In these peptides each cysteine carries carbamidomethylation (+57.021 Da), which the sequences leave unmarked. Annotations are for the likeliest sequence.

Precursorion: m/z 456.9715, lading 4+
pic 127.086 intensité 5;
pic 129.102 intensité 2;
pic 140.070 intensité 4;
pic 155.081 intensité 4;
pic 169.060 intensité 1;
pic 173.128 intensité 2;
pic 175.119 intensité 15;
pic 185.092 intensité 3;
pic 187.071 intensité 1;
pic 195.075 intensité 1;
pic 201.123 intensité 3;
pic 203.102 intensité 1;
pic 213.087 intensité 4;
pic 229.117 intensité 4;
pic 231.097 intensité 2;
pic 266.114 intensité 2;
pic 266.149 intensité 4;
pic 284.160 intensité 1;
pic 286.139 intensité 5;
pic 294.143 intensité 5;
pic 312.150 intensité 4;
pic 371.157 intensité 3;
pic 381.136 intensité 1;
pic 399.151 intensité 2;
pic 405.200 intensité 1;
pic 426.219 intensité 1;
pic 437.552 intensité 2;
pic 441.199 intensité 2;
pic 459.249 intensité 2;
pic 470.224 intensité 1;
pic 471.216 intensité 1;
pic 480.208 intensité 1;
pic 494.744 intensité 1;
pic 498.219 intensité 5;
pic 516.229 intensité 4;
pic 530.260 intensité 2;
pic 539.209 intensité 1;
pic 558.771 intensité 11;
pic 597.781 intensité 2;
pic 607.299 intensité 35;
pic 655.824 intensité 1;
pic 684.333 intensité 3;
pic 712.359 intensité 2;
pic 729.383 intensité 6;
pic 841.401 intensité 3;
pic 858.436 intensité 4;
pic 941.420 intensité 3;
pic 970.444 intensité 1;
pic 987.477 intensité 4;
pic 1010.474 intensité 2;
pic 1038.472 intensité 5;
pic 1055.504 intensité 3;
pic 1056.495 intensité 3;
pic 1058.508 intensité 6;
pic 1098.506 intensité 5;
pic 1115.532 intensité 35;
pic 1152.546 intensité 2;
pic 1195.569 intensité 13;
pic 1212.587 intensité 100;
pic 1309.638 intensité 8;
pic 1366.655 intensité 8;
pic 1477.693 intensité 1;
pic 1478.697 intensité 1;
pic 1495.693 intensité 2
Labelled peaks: 175.119 = y1, 459.249 = y3, 729.383 = y5, 858.436 = y6, 987.477 = y7, 1058.508 = y8, 1115.532 = y9, 1212.587 = y10, 1309.638 = y11, 1366.655 = y12, 1495.693 = y13, 231.097 = b2, 516.229 = b5, 712.359 = y5-NH3, 841.401 = y6-NH3, 970.444 = y7-NH3, 1098.506 = y9-NH3, 1195.569 = y10-NH3, 597.781 = y10-H2O(2+), 1477.693 = y13-H2O, 1478.697 = y13-NH3, 213.087 = b2-H2O, 312.150 = b3-H2O, 441.199 = b4-H2O, 498.219 = b5-H2O, 203.102 = a2, 127.086 = internal GP-CO, 155.081 = internal GP, 169.060 = internal EG-H2O, 173.128 = internal TV-CO, 187.071 = internal EG, 201.123 = internal TV, 229.117 = internal VE, 286.139 = internal VEG
Top hit: ETVEGPPGAEENRFHR
Confidence: 99%
Mods: none
Mass error: +1.0 ppm
Bond coverage: 12 of 15
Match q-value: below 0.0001

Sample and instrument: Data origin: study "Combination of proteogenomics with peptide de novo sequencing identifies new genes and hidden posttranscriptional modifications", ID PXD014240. Organism(s): Sordaria macrospora. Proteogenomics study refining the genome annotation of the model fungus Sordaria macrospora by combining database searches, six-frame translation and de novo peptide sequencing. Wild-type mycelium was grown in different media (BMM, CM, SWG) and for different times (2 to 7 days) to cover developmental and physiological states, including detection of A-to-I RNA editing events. Proteins were digested with trypsin.